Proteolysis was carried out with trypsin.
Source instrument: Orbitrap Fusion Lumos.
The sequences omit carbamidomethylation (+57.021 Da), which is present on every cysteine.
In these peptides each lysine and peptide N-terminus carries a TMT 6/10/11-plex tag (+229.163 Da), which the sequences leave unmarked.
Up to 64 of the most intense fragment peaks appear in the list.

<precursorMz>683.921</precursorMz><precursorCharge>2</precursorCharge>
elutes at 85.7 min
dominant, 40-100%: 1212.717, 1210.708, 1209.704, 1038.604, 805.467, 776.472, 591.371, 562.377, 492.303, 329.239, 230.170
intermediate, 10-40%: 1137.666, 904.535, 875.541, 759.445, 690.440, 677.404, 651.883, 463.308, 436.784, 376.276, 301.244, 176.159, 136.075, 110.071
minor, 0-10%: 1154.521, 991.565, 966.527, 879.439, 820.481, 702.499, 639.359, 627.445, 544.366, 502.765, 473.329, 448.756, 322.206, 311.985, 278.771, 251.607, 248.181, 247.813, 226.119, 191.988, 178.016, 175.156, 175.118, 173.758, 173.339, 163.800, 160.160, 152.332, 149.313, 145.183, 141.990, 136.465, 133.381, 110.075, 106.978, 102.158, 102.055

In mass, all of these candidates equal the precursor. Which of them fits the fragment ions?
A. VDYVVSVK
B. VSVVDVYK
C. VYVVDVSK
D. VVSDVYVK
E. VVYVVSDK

(C)
Ion types: b and y; matched: 6 for A, 4 for B, 14 for C, 4 for D and 8 for E.

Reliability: very high
Explained peaks:
- imm Y, 136.08
- whole tag, 230.17
- a1, 301.24
- b1, 329.24
- y1, 376.28
- y2, 463.31
- b2, 492.30
- y3-H2O, 544.37
- y3, 562.38
- b3, 591.37
- y4, 677.40
- b4, 690.44
- y5-NH3, 759.45
- y5, 776.47
- b5, 805.47
- y6, 875.54
- b6, 904.54
- b7, 991.57
- y7, 1038.60